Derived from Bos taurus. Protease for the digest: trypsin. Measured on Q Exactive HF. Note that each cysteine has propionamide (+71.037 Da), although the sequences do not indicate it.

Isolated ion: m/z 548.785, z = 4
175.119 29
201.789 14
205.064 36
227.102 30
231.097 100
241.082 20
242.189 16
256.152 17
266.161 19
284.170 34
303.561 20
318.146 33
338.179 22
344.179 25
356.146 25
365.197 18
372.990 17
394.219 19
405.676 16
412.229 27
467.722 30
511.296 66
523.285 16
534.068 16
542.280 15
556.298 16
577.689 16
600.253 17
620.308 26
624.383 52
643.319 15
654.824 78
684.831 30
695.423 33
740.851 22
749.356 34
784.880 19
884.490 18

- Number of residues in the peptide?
  It has 18 residues.

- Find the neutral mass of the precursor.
  2191.111 Da [(m/z − 1.00728) × 4].

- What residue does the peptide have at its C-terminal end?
  Lysine, K.

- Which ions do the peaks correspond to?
  227.102 is int PE | 242.189 is b(2) | 256.152 is y(4)^2 | 266.161 is y(2)-H2O | 284.170 is y(2) | 356.146 is int PEE | 394.219 is y(3)-H2O | 412.229 is y(3) | 511.296 is y(4) | 620.308 is b(10)^2 | 624.383 is y(5) | 654.824 is y(11)^2 | 684.831 is b(11)^2 | 695.423 is y(6) | 740.851 is b(12)-NH3^2 | 749.356 is b(12)^2 | 784.880 is b(13)^2 | 884.490 is b(7)

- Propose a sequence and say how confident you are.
  LKKEEQQPEEEEALVQHK, 99%

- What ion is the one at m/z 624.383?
  Identity of m/z 624.383: y(5) - the last 5 residues (LVQHK), charge 1+.